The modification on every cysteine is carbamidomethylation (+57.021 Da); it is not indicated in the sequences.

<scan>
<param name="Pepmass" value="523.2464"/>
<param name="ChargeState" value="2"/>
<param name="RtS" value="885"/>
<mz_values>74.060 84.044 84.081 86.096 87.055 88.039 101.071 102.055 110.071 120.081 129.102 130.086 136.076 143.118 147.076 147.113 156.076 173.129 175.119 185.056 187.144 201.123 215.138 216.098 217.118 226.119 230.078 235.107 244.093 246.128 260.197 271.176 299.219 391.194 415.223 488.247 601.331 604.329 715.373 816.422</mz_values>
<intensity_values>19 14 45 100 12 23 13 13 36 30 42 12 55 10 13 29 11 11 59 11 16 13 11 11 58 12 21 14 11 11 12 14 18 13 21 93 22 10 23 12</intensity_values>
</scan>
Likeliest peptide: DNTNLPSER [confident, 99%]
Modified residues: none
Chemical formula: C41H68N14O18
Calculated monoisotopic mass: 1044.4836 Da
Mass error: -5.1 ppm
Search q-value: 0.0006
Residues the ladder does not order: D1-N2, S7-E8
Fragment matches:
immonium L/I: 86.10
y4: 488.25
y1: 175.12
a1: 88.04
y6: 715.37
y5: 601.33
b2: 230.08
immonium T: 74.06
immonium E-H2O: 84.04
y3: 391.19
immonium E: 102.06
y7: 816.42
immonium N: 87.06

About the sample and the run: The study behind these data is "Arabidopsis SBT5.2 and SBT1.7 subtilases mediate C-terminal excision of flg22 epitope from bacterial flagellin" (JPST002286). Experimental condition: organism: Arabidopsis thaliana; strain: Columbia; material: leaf apoplastic fluid; genotype: wild type; extract: Lys-C/trypsin digest. Digestion enzyme: trypsin. Instrument: Q Exactive; fragmentation: HCD.